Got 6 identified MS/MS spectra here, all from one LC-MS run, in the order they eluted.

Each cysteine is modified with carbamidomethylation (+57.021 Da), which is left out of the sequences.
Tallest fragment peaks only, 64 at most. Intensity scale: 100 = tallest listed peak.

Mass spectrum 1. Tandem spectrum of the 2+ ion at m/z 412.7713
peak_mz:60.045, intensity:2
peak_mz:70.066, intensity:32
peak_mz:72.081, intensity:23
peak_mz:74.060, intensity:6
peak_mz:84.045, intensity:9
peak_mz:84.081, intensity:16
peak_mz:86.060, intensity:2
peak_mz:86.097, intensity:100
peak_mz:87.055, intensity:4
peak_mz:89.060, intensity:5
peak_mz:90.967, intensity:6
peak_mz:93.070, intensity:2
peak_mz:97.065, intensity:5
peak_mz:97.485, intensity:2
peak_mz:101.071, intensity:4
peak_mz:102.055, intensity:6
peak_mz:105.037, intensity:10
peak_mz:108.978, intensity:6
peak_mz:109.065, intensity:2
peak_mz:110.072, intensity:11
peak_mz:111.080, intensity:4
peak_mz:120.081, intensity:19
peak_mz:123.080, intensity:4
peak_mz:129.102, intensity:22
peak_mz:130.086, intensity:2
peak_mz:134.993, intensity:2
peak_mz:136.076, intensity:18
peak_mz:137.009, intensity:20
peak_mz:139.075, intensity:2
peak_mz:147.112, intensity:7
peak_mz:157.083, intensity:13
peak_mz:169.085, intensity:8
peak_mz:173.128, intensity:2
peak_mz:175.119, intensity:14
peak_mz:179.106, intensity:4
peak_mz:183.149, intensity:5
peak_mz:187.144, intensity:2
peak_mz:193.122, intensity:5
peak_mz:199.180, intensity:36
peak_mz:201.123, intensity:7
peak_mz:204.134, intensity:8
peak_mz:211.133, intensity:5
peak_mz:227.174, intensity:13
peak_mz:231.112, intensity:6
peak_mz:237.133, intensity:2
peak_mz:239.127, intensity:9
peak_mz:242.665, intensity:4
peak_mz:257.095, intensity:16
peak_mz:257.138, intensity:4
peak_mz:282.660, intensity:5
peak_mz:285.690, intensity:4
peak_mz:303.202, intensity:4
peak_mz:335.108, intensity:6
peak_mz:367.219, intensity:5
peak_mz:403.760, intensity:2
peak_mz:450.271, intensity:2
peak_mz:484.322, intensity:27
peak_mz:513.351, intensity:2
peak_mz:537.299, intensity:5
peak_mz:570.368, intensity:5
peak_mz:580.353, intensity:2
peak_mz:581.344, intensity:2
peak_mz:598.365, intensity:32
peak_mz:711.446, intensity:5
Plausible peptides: {"LLNPLVR": 0.95}
Mass error: +0.1 ppm; Share of listed intensity explained: 47%; Residues the ladder does not order: P4-V6
What each peak is: 86.097 imm L/I | 199.180 a2 | 598.365 y5 | 70.066 imm P | 484.322 y4 | 72.081 imm V | 175.119 y1 | 227.174 b2 | 711.446 y6 | 242.665 y4++ | 87.055 imm N | 403.760 prec-H2O++ | 581.344 y5-NH3

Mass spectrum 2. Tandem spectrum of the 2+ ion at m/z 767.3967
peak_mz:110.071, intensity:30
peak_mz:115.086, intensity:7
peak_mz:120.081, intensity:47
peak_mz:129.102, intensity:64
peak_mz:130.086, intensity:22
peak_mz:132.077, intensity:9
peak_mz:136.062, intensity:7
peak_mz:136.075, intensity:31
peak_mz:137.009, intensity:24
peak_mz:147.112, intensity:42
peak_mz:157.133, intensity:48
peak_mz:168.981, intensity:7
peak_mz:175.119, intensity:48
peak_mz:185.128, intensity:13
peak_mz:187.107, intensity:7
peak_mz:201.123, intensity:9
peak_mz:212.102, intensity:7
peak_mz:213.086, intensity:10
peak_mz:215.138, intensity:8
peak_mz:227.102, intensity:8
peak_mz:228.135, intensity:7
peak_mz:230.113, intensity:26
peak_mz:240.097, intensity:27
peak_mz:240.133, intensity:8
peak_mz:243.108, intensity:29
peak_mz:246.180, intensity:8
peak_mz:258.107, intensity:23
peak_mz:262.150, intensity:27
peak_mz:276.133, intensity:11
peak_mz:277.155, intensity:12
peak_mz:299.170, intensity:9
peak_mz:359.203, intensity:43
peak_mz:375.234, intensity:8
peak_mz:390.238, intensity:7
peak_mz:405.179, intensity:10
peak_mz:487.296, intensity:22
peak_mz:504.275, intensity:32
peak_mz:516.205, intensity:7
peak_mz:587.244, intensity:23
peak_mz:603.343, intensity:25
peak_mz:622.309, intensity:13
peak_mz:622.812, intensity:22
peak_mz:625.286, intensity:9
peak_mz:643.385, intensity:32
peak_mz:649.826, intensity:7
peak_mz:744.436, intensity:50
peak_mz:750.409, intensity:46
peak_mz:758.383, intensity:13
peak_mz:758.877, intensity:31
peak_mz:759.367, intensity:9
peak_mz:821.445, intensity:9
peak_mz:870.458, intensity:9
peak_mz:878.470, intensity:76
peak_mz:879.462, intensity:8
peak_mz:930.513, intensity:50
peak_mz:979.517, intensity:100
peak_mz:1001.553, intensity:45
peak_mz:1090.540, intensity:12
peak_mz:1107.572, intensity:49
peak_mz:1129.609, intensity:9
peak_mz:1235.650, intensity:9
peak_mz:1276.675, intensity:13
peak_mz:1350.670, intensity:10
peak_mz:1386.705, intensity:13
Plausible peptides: {"QEFQAWTGVKPSR": 0.99}
Mass error: +3.4 ppm; Share of listed intensity explained: 38%; Residues the ladder does not order: Q1-E2, G8-V9
What each peak is: 744.436 y7 | 930.513 y8 | 175.119 y1 | 120.081 imm F | 1001.553 y9 | 359.203 y3 | 643.385 y6 | 758.877 prec-NH3++ | 262.150 y2 | 240.097 b2-H2O | 230.113 a2 | 587.244 b5-NH3 | 258.107 b2 | 487.296 y4 | 1276.675 y11 | 758.383 prec-H2O++ | 405.179 b3 | 1129.609 y10 | 516.205 b4-NH3

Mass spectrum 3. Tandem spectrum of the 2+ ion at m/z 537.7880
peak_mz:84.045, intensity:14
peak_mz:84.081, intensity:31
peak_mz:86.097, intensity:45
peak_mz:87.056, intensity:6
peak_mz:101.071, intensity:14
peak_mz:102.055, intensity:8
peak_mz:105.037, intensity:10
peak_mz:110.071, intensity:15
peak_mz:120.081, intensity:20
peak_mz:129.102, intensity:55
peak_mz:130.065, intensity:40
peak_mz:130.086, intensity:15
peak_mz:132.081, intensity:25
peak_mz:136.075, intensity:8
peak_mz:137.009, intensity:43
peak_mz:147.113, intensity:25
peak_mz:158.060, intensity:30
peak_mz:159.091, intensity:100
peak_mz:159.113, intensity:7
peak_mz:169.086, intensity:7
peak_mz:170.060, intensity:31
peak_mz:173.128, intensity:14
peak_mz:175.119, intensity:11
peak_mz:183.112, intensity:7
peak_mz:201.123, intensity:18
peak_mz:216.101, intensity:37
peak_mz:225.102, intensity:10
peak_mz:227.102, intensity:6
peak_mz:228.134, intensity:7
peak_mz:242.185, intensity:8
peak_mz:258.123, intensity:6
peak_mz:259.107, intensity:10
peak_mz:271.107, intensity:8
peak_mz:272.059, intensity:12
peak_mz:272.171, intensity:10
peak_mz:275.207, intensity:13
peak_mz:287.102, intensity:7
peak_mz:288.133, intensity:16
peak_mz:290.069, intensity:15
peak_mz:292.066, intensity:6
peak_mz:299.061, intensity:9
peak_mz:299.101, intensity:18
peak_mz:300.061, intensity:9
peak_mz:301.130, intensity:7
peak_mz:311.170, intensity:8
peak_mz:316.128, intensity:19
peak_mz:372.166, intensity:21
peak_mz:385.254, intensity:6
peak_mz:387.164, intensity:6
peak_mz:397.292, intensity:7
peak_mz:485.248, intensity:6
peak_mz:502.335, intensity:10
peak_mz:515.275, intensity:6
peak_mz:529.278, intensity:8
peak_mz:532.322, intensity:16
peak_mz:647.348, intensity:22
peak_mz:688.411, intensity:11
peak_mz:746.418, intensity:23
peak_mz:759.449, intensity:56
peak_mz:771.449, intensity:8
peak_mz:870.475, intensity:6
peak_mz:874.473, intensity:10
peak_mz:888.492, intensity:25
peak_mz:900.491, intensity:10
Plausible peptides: {"WEAWNLKK": 0.99}
Mass error: -4.1 ppm; Share of listed intensity explained: 45%; Residues the ladder does not order: N5-L6
What each peak is: 159.091 imm W | 759.449 y6 | 129.102 y1-H2O | 86.097 imm L/I | 84.081 imm K-NH3 | 147.113 y1 | 888.492 y7 | 372.166 internal-AWN | 316.128 b2 | 288.133 a2 | 130.086 y1-NH3 | 84.045 imm E-H2O | 275.207 y2 | 688.411 y5 | 502.335 y4 | 529.278 prec-NH3++ | 102.055 imm E | 387.164 b3 | 870.475 y7-H2O | 87.056 imm N | 485.248 internal-AWNL

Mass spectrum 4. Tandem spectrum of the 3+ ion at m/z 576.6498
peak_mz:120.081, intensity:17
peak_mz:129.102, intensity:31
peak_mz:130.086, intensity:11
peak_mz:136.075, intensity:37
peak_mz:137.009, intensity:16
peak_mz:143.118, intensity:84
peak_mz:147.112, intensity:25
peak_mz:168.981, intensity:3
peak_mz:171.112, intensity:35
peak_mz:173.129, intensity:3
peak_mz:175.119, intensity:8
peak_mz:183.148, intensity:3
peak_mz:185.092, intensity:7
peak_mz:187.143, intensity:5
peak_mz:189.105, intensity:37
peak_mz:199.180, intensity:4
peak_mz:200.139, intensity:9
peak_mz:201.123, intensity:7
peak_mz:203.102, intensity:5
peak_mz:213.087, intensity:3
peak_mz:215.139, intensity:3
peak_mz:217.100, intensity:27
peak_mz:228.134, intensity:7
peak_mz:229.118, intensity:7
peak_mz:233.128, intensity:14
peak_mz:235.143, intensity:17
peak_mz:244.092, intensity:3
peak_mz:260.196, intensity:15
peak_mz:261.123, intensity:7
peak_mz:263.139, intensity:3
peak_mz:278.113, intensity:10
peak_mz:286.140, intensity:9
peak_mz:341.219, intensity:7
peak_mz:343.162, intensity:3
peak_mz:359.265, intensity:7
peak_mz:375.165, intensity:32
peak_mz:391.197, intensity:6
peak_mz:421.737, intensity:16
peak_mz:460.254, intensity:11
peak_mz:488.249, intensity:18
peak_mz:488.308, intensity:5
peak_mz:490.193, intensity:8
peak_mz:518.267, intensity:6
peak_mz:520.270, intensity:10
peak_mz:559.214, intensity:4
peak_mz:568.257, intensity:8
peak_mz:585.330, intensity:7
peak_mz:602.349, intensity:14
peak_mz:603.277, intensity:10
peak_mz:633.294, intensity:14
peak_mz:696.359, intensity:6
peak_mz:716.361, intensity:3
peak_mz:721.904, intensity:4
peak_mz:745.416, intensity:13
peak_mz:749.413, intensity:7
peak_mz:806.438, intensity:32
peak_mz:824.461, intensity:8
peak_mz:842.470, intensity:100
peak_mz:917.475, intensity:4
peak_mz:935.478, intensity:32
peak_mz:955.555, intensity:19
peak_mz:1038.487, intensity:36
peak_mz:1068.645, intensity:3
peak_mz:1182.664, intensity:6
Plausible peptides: {"GLDPYNILPPKGASGTK": 0.99}
Mass error: +1.3 ppm; Share of listed intensity explained: 59%; Residues the ladder does not order: G1-L2, P4-Y5, P10-K11, G12-T16
What each peak is: 842.470 y9 | 143.118 a2 | 136.075 imm Y | 171.112 b2 | 375.165 internal-PYN | 129.102 y1-H2O | 147.112 y1 | 955.555 y10 | 488.249 internal-PYNI | 421.737 y9++ | 233.128 internal-PY-CO | 745.416 y8 | 130.086 y1-NH3 | 520.270 y6 | 278.113 internal-YN | 286.140 b3 | 200.139 internal-NI-CO | 490.193 internal-DPYN | 824.461 y9-H2O | 228.134 internal-NI | 185.092 internal-DP-CO | 201.123 internal-LD-CO | 341.219 internal-NIL | 261.123 internal-PY | 229.118 internal-LD | 391.197 internal-YNI | 1182.664 y12 | 721.904 y14++ | 213.087 internal-DP | 1068.645 y11

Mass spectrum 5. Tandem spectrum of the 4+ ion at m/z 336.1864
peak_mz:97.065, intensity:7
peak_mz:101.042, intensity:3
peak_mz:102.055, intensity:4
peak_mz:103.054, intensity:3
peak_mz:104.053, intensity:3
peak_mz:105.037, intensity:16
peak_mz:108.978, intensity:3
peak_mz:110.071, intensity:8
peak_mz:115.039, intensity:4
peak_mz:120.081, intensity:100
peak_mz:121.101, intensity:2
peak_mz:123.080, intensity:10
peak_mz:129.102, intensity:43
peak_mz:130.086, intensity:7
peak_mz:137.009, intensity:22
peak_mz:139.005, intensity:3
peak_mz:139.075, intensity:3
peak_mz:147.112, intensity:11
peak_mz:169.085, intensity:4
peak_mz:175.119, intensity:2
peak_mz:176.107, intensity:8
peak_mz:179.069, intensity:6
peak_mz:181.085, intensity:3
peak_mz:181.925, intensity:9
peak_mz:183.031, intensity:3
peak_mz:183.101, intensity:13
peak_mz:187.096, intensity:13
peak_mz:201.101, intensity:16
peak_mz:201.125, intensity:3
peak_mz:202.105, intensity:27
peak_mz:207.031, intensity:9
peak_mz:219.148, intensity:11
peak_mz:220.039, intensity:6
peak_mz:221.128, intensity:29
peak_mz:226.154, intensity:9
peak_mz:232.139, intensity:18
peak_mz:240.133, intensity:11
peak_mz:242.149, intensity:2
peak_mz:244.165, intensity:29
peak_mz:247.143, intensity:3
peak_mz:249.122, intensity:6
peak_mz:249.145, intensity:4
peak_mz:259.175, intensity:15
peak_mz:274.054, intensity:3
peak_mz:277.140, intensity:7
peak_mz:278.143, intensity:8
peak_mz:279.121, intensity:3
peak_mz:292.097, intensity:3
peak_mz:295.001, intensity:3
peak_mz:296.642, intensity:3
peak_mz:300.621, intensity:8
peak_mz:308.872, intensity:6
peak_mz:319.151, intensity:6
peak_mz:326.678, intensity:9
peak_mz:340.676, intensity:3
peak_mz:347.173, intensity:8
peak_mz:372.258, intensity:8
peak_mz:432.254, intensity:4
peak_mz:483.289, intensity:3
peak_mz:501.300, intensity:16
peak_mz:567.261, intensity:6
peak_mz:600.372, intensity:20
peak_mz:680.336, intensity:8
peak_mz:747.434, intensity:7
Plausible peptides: {"KSMFTFVEKPK": 0.99}
Mass error: +0.2 ppm; Share of listed intensity explained: 42%; Residues the ladder does not order: K1-M3, F4-T5
What each peak is: 120.081 imm F | 129.102 y1-H2O | 244.165 y2 | 600.372 y5 | 501.300 y4 | 147.112 y1 | 226.154 y2-H2O | 372.258 y3 | 347.173 b3 | 130.086 y1-NH3 | 747.434 y6 | 102.055 imm E | 104.053 imm M | 483.289 y4-H2O | 242.149 y4-H2O++

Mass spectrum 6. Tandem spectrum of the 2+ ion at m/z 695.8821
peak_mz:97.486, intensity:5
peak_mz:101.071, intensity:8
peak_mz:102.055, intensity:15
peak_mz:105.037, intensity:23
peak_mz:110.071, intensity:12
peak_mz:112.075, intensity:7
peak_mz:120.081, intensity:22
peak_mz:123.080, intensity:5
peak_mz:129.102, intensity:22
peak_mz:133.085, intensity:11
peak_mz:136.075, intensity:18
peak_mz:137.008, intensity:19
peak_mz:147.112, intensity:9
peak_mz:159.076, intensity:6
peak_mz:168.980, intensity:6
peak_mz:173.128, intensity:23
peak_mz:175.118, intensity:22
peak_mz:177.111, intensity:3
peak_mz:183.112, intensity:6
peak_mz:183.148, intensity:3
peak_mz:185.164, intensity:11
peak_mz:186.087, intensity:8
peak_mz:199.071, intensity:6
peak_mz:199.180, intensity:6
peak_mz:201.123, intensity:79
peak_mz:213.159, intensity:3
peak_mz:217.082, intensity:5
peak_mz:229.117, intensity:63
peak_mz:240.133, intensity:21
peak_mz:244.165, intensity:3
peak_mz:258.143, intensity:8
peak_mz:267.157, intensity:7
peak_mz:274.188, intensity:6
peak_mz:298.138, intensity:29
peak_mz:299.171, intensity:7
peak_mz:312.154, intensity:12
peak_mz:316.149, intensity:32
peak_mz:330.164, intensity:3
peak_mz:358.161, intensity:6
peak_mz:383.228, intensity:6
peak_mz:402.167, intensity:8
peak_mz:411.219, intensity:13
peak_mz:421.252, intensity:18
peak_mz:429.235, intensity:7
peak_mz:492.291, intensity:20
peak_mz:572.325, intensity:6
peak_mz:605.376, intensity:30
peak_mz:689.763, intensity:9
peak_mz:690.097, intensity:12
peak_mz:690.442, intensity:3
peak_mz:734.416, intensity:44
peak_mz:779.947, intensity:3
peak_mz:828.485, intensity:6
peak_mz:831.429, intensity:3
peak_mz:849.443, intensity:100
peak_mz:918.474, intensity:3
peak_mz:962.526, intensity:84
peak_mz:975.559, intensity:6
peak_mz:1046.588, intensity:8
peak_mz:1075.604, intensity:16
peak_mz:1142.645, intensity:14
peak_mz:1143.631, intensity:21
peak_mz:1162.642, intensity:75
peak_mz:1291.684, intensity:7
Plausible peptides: {"VESLLDELAFVR": 0.99}
Mass error: -0.5 ppm; Share of listed intensity explained: 66%; Residues the ladder does not order: none
What each peak is: 849.443 y7 | 962.526 y8 | 201.123 a2 | 1162.642 y10 | 229.117 b2 | 734.416 y6 | 316.149 b3 | 605.376 y5 | 298.138 b3-H2O | 175.118 y1 | 120.081 imm F | 492.291 y4 | 421.252 y3 | 1075.604 y9 | 102.055 imm E | 411.219 b4-H2O | 312.154 internal-ESL-H2O | 429.235 b4 | 1291.684 y11 | 274.188 y2 | 199.071 internal-ES-H2O | 358.161 internal-LDE | 217.082 internal-ES | 330.164 internal-ESL | 831.429 y7-H2O

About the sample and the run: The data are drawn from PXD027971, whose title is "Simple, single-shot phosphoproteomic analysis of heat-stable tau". Species in the dataset: Macaca mulatta and Rattus norvegicus. Conditions of this sample: material: dorsolateral prefrontal cortex; time: 25.3 years of age; age group: aged; extract: heat-stable fraction, total lysate (unenriched). Digestion protease: trypsin. The instrument was Q Exactive.